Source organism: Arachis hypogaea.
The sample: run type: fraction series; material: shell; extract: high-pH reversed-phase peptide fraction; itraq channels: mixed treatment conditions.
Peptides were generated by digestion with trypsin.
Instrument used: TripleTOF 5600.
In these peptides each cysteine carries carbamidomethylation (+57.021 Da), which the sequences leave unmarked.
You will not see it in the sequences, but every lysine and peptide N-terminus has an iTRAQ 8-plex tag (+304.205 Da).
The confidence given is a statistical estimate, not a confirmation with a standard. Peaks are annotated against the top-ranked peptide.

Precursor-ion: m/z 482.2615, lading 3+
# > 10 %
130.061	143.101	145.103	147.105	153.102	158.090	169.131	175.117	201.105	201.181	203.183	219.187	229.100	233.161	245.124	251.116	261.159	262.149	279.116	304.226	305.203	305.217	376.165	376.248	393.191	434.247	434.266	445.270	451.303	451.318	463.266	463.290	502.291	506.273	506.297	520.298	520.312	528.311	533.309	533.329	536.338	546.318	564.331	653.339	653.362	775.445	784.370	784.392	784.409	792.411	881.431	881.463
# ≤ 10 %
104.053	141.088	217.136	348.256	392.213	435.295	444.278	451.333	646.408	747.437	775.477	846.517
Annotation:
175.117 → y1 +R
262.149 → y2 +S
393.191 → y3 +M
506.273 → y4 +L
653.339 → y5 +F
784.392 → y6 +M
881.431 → y7 +P
376.248 → b1 +A
463.290 → b2 +S
564.331 → b3 +T
792.411 → b5 +PM
158.090 → y1-NH3
245.124 → y2-NH3
376.165 → y3-NH3
445.270 → b2-H2O
546.318 → b3-H2O
348.256 → a1
435.295 → a2
536.338 → a3
201.105 → int PM-CO
229.100 → int PM
233.161 → int FL-CO
261.159 → int FL
279.116 → int MF
104.053 → immonium M
Top hit: ASTPMFLMSR, firm, 99%
Modifications: only the fixed ones | Elemental formula: C56[13C]7H105N16[15N]O17S2 | Error: +7.3 ppm | Intensity explained: 51% | Bond coverage: 9 of 9 | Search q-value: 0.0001 | Observed mass: 1443.763 Da